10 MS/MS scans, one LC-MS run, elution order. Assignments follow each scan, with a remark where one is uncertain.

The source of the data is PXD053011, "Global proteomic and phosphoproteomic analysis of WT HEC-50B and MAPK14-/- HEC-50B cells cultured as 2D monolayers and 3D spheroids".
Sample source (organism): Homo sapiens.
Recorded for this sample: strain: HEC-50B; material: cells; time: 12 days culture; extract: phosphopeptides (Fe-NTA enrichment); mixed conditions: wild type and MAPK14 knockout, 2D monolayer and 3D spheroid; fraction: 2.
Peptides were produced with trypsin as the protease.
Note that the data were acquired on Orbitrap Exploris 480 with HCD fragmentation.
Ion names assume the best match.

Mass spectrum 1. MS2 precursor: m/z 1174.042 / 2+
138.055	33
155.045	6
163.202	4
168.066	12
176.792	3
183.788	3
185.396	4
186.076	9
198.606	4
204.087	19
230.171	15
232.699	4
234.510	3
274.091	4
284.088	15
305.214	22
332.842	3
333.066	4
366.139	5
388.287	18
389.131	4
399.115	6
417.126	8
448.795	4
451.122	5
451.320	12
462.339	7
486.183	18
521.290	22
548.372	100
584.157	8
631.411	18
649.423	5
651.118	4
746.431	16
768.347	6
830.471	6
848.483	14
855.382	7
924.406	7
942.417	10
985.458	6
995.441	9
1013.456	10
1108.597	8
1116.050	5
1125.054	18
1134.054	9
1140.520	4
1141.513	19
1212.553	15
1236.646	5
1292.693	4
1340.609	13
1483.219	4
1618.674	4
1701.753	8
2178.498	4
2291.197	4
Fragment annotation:
ion	m/z
y1	451.320
y2	548.372
b2	521.290
b4	768.347
b5	855.382
b6	942.417
b7	1013.456
b8	1141.513
b9	1212.553
b10	1340.609
b12	1618.674
y3-H3PO4	631.411
y4-H3PO4	746.431
y7-H3PO4	1108.597
y8-H3PO4	1236.646
b6-H2O	924.406
b7-H2O	995.441
b13-H3PO4	1701.753
a7	985.458
precursor-H3PO4 2+	1125.054
whole tag	305.214
Putative peptide: [+304.2071]-TDSC[+57.0215]SSAQAQYDT[+79.9663]PK[+304.2071], probability 0.99
Modified residues: a TMTpro tag on the N-terminus, carbamidomethylation on C4, phosphorylation on T13 and a TMTpro tag on K15
Monoisotopic mass: 2346.0696 Da
Cleavages seen: 11 of 14
Organism: Homo sapiens
Precursor neutral mass: 2346.069 Da

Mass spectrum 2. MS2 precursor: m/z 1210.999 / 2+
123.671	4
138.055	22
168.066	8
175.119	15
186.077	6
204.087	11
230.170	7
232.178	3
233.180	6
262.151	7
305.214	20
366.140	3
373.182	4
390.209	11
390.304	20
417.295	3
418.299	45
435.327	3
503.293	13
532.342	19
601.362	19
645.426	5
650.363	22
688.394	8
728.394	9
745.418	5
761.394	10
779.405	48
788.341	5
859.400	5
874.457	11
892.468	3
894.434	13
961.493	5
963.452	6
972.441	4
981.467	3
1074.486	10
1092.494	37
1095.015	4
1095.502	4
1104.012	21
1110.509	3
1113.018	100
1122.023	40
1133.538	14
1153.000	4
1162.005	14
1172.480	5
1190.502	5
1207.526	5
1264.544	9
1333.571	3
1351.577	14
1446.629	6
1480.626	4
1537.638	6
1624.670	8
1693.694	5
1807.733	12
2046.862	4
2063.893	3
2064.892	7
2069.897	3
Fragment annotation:
ion	m/z
y1	175.119
y2	262.151
y3	390.209
y4	503.293
y5	650.363
y6	779.405
y7	894.434
b1	418.299
b2	532.342
b6	972.441
y3-NH3	373.182
y6-H2O	761.394
y8-H3PO4	963.452
y9-H3PO4	1092.494
y10-H3PO4	1207.526
y11-H3PO4	1264.544
y12-H3PO4	1351.577
y13-H3PO4	1480.626
y14-H3PO4	1537.638
y15-H3PO4	1624.670
b3-H3PO4	601.362
b4-H3PO4	688.394
b5-H3PO4	745.418
b6-H3PO4	874.457
b7-H3PO4	961.493
b9-H3PO4	1133.538
a1	390.304
precursor-H3PO4 2+	1162.005
whole tag	305.214
Putative peptide: [+304.2071]-INS[+79.9663]SGESGDES[+79.9663]DEFLQSR, probability 0.95
Modified residues: a TMTpro tag on the N-terminus, phosphorylation on S3 and phosphorylation on S11
Monoisotopic mass: 2419.9743 Da
Cleavages seen: 10 of 17
Organism: Homo sapiens
Precursor neutral mass: 2419.983 Da

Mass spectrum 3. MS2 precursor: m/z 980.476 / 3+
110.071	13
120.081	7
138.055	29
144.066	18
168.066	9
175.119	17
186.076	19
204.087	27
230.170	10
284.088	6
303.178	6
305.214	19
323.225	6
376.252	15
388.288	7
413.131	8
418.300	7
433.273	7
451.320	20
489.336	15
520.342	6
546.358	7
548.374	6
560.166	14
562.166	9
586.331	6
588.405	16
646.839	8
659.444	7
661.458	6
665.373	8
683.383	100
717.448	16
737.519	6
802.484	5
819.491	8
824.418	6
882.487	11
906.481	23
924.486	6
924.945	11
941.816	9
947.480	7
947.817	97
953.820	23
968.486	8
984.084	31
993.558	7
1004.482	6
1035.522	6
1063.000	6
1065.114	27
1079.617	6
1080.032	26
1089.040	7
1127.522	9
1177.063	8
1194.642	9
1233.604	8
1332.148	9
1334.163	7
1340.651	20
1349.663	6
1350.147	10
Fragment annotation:
ion	m/z
y1	175.119
y2	303.178
y5	586.331
y6	683.383
b1	376.252
b2	489.336
b3	588.405
b4	717.448
b6	993.558
b8	1194.642
b14 2+	968.486
y6-H2O	665.373
y9-H3PO4	906.481
y10-H3PO4	1035.522
y12-H3PO4 2+	646.839
y17-H3PO4 2+	924.945
y19-H3PO4 2+	1063.000
y20-H3PO4 2+	1127.522
y22-H3PO4 2+	1233.604
b17-H3PO4 2+	1080.032
b22-H3PO4 2+	1334.163
precursor-H3PO4 3+	947.817
imm. F	120.081
whole tag	305.214
Putative peptide: [+304.2071]-ALVEFESNPEETREPGS[+79.9663]PPSVQR, probability 0.99
Modified residues: a TMTpro tag on the N-terminus and phosphorylation on S17
Monoisotopic mass: 2938.4034 Da
Cleavages seen: 11 of 22
Organism: Homo sapiens
Precursor neutral mass: 2938.406 Da

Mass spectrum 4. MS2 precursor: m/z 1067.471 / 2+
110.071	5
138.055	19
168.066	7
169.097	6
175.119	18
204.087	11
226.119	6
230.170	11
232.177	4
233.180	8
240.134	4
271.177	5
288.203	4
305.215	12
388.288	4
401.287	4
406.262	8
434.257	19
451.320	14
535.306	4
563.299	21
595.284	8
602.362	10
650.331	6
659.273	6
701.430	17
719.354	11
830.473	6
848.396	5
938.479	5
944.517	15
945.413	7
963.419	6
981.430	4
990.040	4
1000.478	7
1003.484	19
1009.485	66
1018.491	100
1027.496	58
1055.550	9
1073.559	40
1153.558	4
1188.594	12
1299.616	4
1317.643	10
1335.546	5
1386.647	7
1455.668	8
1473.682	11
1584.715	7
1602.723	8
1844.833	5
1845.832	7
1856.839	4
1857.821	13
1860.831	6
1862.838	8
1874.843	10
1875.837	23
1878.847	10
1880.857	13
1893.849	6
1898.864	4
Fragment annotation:
ion	m/z
y1	175.119
y2	288.203
y3	401.287
y5	602.362
y6	701.430
y7	830.473
y8	944.517
y9	1073.559
y10	1188.594
b1	434.257
b2	563.299
b3	650.331
y2-NH3	271.177
y9-H2O	1055.550
y11-H2O	1299.616
y12-H3PO4	1386.647
y13-H3PO4	1473.682
y14-H3PO4	1602.723
b4-H3PO4	719.354
b5-H3PO4	848.396
b6-H3PO4	963.419
b9-H3PO4	1335.546
a1	406.262
a2	535.306
precursor-H3PO4 2+	1018.491
whole tag	305.215
Putative peptide: [+304.2071]-EESS[+79.9663]EDENEVSNILR, probability 0.90
Modified residues: a TMTpro tag on the N-terminus and phosphorylation on S4
Monoisotopic mass: 2132.9435 Da
Cleavages seen: 12 of 14
Organism: Homo sapiens
Precursor neutral mass: 2132.927 Da

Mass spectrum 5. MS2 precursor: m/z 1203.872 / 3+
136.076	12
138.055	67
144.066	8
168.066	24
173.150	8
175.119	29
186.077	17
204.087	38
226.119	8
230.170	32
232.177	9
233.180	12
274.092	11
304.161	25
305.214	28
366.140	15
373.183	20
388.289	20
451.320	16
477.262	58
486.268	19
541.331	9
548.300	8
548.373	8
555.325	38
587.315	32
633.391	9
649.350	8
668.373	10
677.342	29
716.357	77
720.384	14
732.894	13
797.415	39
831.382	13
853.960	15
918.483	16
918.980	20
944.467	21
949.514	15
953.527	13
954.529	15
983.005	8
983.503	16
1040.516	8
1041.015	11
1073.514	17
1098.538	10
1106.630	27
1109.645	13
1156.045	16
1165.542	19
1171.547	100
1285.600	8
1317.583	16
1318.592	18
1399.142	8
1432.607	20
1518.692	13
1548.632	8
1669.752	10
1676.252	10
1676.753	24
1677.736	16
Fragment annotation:
ion	m/z
y1	175.119
y2	304.161
b2	477.262
b3	548.300
b4	677.342
b5	1109.645
b5 2+	555.325
b7 2+	668.373
b8 2+	732.894
b9 2+	797.415
b10 2+	853.960
b11 2+	918.483
b12 2+	983.005
b13 2+	1040.516
y3-H3PO4	373.183
y4-H3PO4	486.268
y5-H3PO4	587.315
y6-H3PO4	716.357
y7-H3PO4	831.382
y8-H3PO4	944.467
y9-H3PO4	1073.514
y11-H3PO4	1317.583
y12-H3PO4	1432.607
a4	649.350
int. AEK[+304.2071]	633.391
whole tag	305.214
b11 2+ isotope	918.980
b12 2+ isotope	983.503
b13 2+ isotope	1041.015
y11-H3PO4 isotope	1318.592
Putative peptide: [+304.2071]-GDAEK[+304.2071]PEEELEEDDDEELDETLS[+79.9663]ER, probability 0.99
Modified residues: a TMTpro tag on the N-terminus, a TMTpro tag on K5 and phosphorylation on S23
Monoisotopic mass: 3608.5911 Da
Cleavages seen: 13 of 24
Organism: Homo sapiens
Precursor neutral mass: 3608.594 Da

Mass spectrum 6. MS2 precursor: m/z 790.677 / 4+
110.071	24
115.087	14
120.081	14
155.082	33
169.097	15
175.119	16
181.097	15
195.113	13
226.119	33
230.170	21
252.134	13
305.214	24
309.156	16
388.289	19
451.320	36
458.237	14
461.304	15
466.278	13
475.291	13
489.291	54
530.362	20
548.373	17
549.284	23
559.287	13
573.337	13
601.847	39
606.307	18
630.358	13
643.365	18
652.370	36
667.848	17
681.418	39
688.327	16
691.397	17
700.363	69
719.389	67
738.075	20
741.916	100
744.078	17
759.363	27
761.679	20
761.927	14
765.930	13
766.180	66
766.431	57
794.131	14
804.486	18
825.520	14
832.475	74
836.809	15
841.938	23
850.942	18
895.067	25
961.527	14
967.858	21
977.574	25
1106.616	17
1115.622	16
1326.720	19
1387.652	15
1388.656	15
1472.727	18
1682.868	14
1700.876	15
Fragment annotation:
ion	m/z
y1	175.119
y9 2+	667.848
b2	549.284
b3	606.307
b4	719.389
b5	832.475
b7 2+	681.418
y13-H3PO4	1700.876
y13-H3PO4 2+	850.942
y15-H3PO4 2+	1115.622
a4	691.397
precursor-H3PO4 4+	766.180
whole tag	305.214
precursor-H3PO4 4+ isotope	766.431
Putative peptide: [+304.2071]-EDGLLPK[+304.2071]PLS[+79.9663]SGGEEEEK[+304.2071]PR, probability 0.55; alternatively [+304.2071]-EDGLLPK[+304.2071]PLSS[+79.9663]GGEEEEK[+304.2071]PR, probability 0.35
The fragments leave the site open.
Organism: Homo sapiens
Precursor neutral mass: 3158.679 Da

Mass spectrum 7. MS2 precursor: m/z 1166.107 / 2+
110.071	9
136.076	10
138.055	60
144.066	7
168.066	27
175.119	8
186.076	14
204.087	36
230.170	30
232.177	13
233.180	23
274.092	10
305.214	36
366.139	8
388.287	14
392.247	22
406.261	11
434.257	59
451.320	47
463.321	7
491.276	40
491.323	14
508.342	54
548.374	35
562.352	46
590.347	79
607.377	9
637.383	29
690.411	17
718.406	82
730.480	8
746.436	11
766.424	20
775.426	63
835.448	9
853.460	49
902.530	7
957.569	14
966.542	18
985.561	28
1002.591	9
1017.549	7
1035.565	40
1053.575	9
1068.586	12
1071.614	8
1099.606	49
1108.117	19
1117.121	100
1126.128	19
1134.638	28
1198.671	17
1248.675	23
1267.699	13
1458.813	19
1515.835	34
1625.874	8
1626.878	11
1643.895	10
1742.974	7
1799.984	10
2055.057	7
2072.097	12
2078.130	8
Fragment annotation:
ion	m/z
y1	451.320
y2	508.342
y3	637.383
y4	766.424
y5	853.460
y6	966.542
b1	434.257
b2	491.276
b3	590.347
b4	718.406
b5	775.426
b7	985.561
b8	1099.606
b9	1198.671
y5-H2O	835.448
y7-H3PO4	1035.565
y8-H3PO4	1134.638
y9-H3PO4	1248.675
y11-H3PO4	1458.813
y12-H3PO4	1515.835
y13-H3PO4	1643.895
y14-H3PO4	1742.974
y15-H3PO4	1799.984
b10-H3PO4	1267.699
a1	406.261
a3	562.352
a4	690.411
a7	957.569
a8	1071.614
precursor-H3PO4 2+	1117.121
whole tag	305.214
Putative peptide: [+304.2071]-EGVQGPLNVS[+79.9663]LSEEGK[+304.2071], probability 0.98
Modified residues: a TMTpro tag on the N-terminus, phosphorylation on S10 and a TMTpro tag on K16
Monoisotopic mass: 2330.2016 Da
Cleavages seen: 14 of 15
Organism: Homo sapiens
Precursor neutral mass: 2330.199 Da

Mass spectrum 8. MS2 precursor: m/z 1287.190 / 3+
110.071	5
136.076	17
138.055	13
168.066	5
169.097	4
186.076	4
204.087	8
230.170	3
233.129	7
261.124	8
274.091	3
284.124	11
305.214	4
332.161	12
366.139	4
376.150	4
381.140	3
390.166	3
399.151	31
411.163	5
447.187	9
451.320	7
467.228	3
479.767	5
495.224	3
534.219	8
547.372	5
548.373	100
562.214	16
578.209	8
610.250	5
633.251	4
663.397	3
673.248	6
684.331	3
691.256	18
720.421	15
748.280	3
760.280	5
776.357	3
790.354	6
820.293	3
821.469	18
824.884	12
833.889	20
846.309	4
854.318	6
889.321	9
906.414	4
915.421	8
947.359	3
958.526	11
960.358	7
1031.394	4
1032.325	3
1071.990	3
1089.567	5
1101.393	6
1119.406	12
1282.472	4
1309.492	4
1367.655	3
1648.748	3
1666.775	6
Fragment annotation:
ion	m/z
y1	451.320
y2	548.373
y3	663.397
y4	720.421
y5	821.469
y6	958.526
y6 2+	479.767
y7	1089.567
y9	1367.655
y9 2+	684.331
b3	390.166
b6	691.256
b7	854.318
y11-H3PO4 2+	776.357
y12-H3PO4	1648.748
y12-H3PO4 2+	824.884
y13-H3PO4 2+	906.414
y16-H3PO4 2+	1071.990
b6-H2O	673.248
int. PA	169.097
int. YP-CO	233.129
int. YP	261.124
int. PAD	284.124
int. YPA	332.161
int. YDP	376.150
int. PADD	399.151
int. HTGD	411.163
int. YPAD	447.187
int. PYAY	495.224
int. PADDY	562.214
imm. H	110.071
imm. Y	136.076
whole tag	305.214
Putative peptide: [+42.0106]-SYPADDYESEAAYDPYAYPS[+79.9663]DYDMHTGDPK[+304.2071], probability 0.65; alternatively [+42.0106]-SYPADDYES[+79.9663]EAAYDPYAYPSDYDMHTGDPK[+304.2071], probability 0.20; alternatively [+42.0106]-SYPADDYESEAAY[+79.9663]DPYAYPSDYDMHTGDPK[+304.2071], probability 0.05; alternatively [+42.0106]-SYPADDYESEAAYDPY[+79.9663]AYPSDYDMHTGDPK[+304.2071], probability 0.05
The fragments leave the site open.
Organism: Homo sapiens
Precursor neutral mass: 3858.548 Da

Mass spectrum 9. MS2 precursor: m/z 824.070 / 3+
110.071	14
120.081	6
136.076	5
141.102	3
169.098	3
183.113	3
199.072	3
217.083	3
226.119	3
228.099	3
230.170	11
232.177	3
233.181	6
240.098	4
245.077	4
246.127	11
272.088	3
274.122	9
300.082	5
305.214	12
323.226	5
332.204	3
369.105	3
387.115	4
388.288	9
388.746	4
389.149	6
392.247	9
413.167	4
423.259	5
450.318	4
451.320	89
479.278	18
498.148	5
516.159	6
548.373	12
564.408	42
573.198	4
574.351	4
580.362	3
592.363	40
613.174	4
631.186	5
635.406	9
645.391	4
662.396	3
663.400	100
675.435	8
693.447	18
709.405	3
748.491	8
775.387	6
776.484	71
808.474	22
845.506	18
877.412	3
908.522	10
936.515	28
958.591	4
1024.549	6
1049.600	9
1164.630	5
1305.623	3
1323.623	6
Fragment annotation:
ion	m/z
y1	451.320
y2	564.408
y3	693.447
y4	808.474
y6	1024.549
b1	392.247
b2	479.278
b3	592.363
b4	663.400
b5	776.484
b6	936.515
b7	1049.600
b8	1164.630
y3-H2O	675.435
y9-H3PO4	1323.623
b3-H2O	574.351
b4-H2O	645.391
a4	635.406
a5	748.491
a6	908.522
int. SE-H2O	199.072
int. SE	217.083
int. ED	245.077
int. LC[+57.0215]-CO	246.127
int. LC[+57.0215]	274.122
int. C[+57.0215]LD	389.149
whole tag	305.214
Putative peptide: [+304.2071]-SSLALC[+57.0215]LDS[+79.9663]DSEDELK[+304.2071], probability 0.95
Modified residues: a TMTpro tag on the N-terminus, carbamidomethylation on C6, phosphorylation on S9 and a TMTpro tag on K16
Monoisotopic mass: 2469.1843 Da
Cleavages seen: 13 of 15
Organism: Homo sapiens
Precursor neutral mass: 2469.188 Da

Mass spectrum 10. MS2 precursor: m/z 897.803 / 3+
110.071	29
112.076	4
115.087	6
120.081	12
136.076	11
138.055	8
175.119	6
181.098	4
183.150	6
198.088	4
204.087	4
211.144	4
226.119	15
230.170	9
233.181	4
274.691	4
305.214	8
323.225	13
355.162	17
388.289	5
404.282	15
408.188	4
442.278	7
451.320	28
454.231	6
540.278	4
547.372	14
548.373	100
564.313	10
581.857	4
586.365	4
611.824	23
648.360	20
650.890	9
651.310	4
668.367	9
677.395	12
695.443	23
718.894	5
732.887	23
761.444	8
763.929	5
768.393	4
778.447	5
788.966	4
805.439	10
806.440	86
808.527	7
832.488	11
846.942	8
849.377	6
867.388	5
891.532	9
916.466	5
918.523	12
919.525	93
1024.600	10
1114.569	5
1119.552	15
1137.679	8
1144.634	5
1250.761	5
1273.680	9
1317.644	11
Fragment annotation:
ion	m/z
y1	451.320
y2	548.373
y2 2+	274.691
y3	695.443
y4	808.527
y6	1024.600
b1	404.282
b2	564.313
b3	677.395
b4	806.440
b5	919.525
b7	1144.634
b8	1273.680
a4	778.447
a5	891.532
int. IP-CO	183.150
int. IP	211.144
int. PQ	226.119
int. PQE	355.162
int. PQEV	454.231
imm. F	120.081
whole tag	305.214
Putative peptide: [+304.2071]-VC[+57.0215]LEIPQEVS[+79.9663]QSELFPK[+304.2071], probability 0.95
Modified residues: a TMTpro tag on the N-terminus, carbamidomethylation on C2, phosphorylation on S10 and a TMTpro tag on K17
Monoisotopic mass: 2690.3888 Da
Cleavages seen: 12 of 16
Organism: Homo sapiens
Precursor neutral mass: 2690.387 Da